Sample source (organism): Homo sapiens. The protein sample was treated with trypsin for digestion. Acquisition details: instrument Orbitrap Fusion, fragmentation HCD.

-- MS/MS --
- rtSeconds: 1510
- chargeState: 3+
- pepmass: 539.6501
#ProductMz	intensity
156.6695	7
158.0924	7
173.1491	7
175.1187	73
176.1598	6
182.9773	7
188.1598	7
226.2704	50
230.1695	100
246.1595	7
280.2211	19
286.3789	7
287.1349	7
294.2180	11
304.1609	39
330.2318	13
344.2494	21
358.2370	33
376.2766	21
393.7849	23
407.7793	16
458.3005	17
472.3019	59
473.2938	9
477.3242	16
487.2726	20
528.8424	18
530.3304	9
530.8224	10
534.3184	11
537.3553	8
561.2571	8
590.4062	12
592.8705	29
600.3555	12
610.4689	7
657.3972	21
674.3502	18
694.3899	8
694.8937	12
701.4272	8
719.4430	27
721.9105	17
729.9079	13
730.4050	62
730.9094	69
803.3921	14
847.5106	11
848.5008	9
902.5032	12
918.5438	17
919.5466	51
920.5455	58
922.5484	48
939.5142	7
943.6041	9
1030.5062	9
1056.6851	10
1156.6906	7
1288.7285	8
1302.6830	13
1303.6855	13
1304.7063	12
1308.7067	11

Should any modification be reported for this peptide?
Yes. Modification entry: a TMT 6/10/11-plex tag on the N-terminus and a TMT 6/10/11-plex tag on K1.

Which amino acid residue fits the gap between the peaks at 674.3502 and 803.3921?
For a gap of 129.0419, the match is glutamate (E), with residue mass 129.0426.

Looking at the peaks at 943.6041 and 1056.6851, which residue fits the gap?
Observed 113.0810, residue mass 113.0841, matched to leucine or isoleucine (L/I).

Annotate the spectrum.
175.1187 -> y1 | 304.1609 -> y2 | 561.2571 -> y4 | 674.3502 -> y5 | 803.3921 -> y6 | 1030.5062 -> y8 | 294.2180 -> b1++ | 407.7793 -> b3++ | 943.6041 -> b4 | 472.3019 -> b4++ | 1056.6851 -> b5 | 528.8424 -> b5++ | 592.8705 -> b6++ | 657.3972 -> b7++ | 721.9105 -> b8++ | 158.0924 -> y1-NH3 | 287.1349 -> y2-NH3 | 230.1695 -> intact tag

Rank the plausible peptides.
[TMT6plex]-K[TMT6plex]QVELQEER
P(correct): 99%

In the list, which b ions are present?
b1, b3, b4, b5, b6, b7 and b8.

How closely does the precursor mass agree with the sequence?
That is an error of -0.9 ppm, since the calculated m/z is 539.6506.